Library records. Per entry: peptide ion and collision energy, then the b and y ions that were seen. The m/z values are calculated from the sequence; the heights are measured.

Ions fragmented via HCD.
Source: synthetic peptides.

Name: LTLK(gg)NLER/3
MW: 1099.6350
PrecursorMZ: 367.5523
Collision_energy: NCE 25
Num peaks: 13
175.119 28 y1
209.126 7 y3(2+)
215.139 45 b2
304.162 84 y2
387.217 30 y5(2+)
417.246 45 y3
443.759 77 y6(2+)
494.283 39 y7(2+)
531.289 100 y4
570.361 8 b4
684.404 8 b5
773.426 57 y5
886.510 4 y6

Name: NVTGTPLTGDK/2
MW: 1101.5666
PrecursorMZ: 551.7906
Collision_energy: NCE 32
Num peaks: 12
147.113 2 y1
214.119 35 b2
262.140 1 y2
315.166 7 b3
315.676 2 y6(2+)
319.161 5 y3
420.209 13 y4
533.293 2 y5
630.346 40 y6
731.393 6 y7
788.415 27 y8
889.463 100 y9

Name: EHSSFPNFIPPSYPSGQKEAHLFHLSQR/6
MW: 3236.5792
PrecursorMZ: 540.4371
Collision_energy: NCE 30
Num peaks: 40
175.119 24 y1
267.109 20 b2
320.680 34 y5(2+)
343.151 2 b6(2+)
346.526 2 y8(3+)
354.141 2 b3
370.205 5 y9(3+)
390.210 41 y3
394.214 15 y6(2+)
400.172 10 b7(2+)
441.173 5 b4
450.756 12 y7(2+)
455.918 5 y11(3+)
473.706 22 b8(2+)
503.294 56 y4
517.611 5 y13(3+)
519.286 17 y8(2+)
530.248 2 b9(2+)
546.622 22 y14(3+)
554.804 22 y9(2+)
578.973 100 y15(3+)
588.241 63 b5
619.325 34 y10(2+)
633.327 29 y16(3+)
640.353 54 y5
662.338 20 y17(3+)
683.373 34 y11(2+)
694.689 61 y18(3+)
727.040 12 y19(3+)
775.913 12 y13(2+)
787.421 39 y6
799.337 63 b7
819.429 22 y14(2+)
867.955 66 y15(2+)
900.505 15 y7
946.405 63 b8
949.487 15 y16(2+)
993.003 10 y17(2+)
1037.564 5 y8
1059.489 15 b9

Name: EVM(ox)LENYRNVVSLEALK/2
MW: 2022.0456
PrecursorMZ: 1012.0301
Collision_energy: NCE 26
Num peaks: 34
147.113 68 y1
229.118 8 b2
260.197 72 y2
331.234 100 y3
376.154 28 b3
460.277 63 y4
573.361 23 y5
583.269 11 b9(2+)
618.280 9 b5
632.803 44 b10(2+)
660.393 76 y6
682.337 34 b11(2+)
703.394 21 y12(2+)
725.853 34 b12(2+)
732.323 8 b6
759.461 16 y7
782.395 9 b13(2+)
846.917 84 b14(2+)
882.435 59 b15(2+)
897.975 28 y15(2+)
938.977 24 b16(2+)
947.509 30 y16(2+)
1051.488 13 b8
1128.674 19 y10
1165.531 10 b9
1264.599 26 b10
1363.667 72 b11
1450.699 21 b12
1534.822 11 y13
1563.784 24 b13
1647.906 11 y14
1692.826 50 b14
1763.863 42 b15
1876.947 23 b16

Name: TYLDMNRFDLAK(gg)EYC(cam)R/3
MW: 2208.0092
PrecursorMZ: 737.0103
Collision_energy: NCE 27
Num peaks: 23
175.119 2 y1
265.118 21 b2
335.150 1 y2
378.202 2 b3
435.200 4 y5(2+)
470.719 2 y6(2+)
493.229 2 b4
498.213 5 y3
527.261 2 y7(2+)
578.758 2 b9(2+)
627.255 9 y4
793.381 7 y11(2+)
858.901 18 y12(2+)
869.393 7 y5
916.414 52 y13(2+)
940.431 5 y6
972.956 100 y14(2+)
1053.515 4 y7
1054.488 7 y15(2+)
1156.509 4 b9
1168.542 1 y8
1269.593 2 b10
1340.630 2 b11

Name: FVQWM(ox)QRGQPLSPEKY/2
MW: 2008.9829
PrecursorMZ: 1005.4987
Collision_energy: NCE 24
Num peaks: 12
310.176 42 y2
375.203 17 b3
536.271 100 y4
623.304 50 y5
818.401 8 y13(2+)
833.440 75 y7
882.430 25 y14(2+)
914.962 17 b15(2+)
1018.520 8 y9
1177.557 67 b9
1387.694 25 b11
1474.726 58 b12

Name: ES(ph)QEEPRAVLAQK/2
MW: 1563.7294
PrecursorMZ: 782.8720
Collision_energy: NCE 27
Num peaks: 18
147.113 41 y1
275.171 34 y2
346.208 50 y3
441.780 19 y8(2+)
459.293 29 y4
506.301 13 y9(2+)
554.149 6 b4
558.361 6 y5
570.822 9 y10(2+)
629.398 8 y6
634.852 54 y11(2+)
683.192 10 b5
709.819 8 b12(2+)
718.351 28 y12(2+)
882.552 100 y8
1011.595 21 y9
1140.637 9 y10
1290.573 7 b11

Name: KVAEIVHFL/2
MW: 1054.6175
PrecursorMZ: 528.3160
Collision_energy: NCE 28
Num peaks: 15
228.171 15 b2
279.170 45 y2
299.208 4 b3
389.235 100 b7(2+)
416.229 54 y3
428.250 5 b4
462.769 44 b8(2+)
515.298 15 y4
541.334 7 b5
628.382 11 y5
640.403 35 b6
757.424 13 y6
777.462 51 b7
828.461 82 y7
927.530 36 y8

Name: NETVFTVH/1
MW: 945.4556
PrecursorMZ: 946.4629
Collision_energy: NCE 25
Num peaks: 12
156.077 47 y1
244.093 24 b2
255.145 54 y2
345.140 24 b3
356.193 76 y3
444.209 39 b4
503.261 100 y4
591.277 33 b5
602.330 17 y5
692.325 71 b6
703.377 26 y6
791.393 46 b7